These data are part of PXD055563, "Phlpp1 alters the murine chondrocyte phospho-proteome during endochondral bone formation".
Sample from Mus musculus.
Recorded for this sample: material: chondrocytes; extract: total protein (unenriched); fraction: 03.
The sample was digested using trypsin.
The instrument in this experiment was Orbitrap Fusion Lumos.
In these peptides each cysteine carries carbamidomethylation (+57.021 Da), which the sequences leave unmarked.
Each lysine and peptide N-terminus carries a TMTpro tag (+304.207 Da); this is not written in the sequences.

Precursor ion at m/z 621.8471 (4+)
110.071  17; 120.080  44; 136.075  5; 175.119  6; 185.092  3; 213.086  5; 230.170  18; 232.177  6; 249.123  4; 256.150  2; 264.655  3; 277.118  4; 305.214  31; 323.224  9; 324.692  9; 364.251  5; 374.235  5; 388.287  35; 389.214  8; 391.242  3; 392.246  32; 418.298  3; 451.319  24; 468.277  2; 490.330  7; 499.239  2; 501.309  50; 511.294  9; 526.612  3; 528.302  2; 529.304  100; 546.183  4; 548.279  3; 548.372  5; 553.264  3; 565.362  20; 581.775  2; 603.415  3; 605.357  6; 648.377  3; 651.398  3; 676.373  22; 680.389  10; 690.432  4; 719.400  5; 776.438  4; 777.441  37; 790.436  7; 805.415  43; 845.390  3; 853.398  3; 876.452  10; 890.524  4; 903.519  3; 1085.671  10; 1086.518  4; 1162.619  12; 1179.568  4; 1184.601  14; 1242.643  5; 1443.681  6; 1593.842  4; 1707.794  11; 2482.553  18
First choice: SHFEANN[Deamidated]GKLPDNK, good, 90%; alternatively SHFEAN[Deamidated]NGKLPDNK, speculative, 10%
The doubt is over which residue is modified.
Formula: C91[13C]21H177N23[15N]6O33
Monoisotopic mass: 2483.3590 Da
Precursor mass error: +0.1 ppm
Matched intensity: 68%
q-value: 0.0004
Precursor neutral mass: 2483.359 Da
Order taken from the database: N6-N7
Assigned peaks (best match): y1 +K = 451.319, y2 +N = 565.362, y3 +D = 680.389, y4 +P = 777.441, y5 +L = 890.524, y7++ +GK = 690.432, b1 +S = 392.246, b2 +H = 529.304, b3 +F = 676.373, b4 +E = 805.415, b5 +A = 876.452, b7++ +NN[Deamidated] = 553.264, b8++ +G = 581.775, b2-H2O = 511.294, b2-H2O++ = 256.150, a1 = 364.251, a2 = 501.309, a3 = 648.377, int. PD-CO = 185.092, int. PD = 213.086, int. FE-CO = 249.123, int. FE = 277.118, int. GK = 490.330, int. GKL = 603.415, int. N[Deamidated]GK = 605.357, int. NN[Deamidated]GK = 719.400, Imm-H = 110.071, Imm-F = 120.080, cleaved tag = 305.214